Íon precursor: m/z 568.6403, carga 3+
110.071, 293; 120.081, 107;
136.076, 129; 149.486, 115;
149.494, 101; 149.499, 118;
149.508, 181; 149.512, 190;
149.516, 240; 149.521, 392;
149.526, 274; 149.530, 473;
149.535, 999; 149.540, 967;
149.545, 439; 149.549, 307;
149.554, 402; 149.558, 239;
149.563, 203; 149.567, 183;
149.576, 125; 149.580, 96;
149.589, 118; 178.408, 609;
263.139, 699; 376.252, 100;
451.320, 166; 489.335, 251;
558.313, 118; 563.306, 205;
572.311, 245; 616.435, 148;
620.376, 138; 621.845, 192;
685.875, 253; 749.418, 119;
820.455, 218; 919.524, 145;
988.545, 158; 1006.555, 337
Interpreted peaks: 110.071 [immonium H]; 120.081 [immonium F]; 263.139 [y2]; 376.252 [b1]; 489.335 [b2]; 563.306 [b8-H2O++]; 572.311 [b8++]; 620.376 [b3]; 621.845 [b9++]; 685.875 [b10++]; 749.418 [b4]; 820.455 [b5]; 919.524 [b6]; 988.545 [b7-H2O]; 1006.555 [b7]
Candidate sequences:
1) [TMTpro]-ALMEAVSHVQAPF - 0.99
PTMs: a TMTpro tag on the N-terminus
Elemental formula: C71[13C]7H123N17[15N]2O21S
Precursor mass error: -2.7 ppm
Intensity explained: 32%
Bonds covered: 11 of 12
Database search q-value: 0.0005
Neutral mass: 1702.899 Da
Cleavage: one end was not made by the enzyme
Order not fixed by the main ion series: P12-F13

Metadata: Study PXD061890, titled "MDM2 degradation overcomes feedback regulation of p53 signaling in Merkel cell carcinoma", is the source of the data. The biological source of the sample is Homo sapiens. Digestion was done with trypsin. Setup: Orbitrap Fusion Lumos, HCD.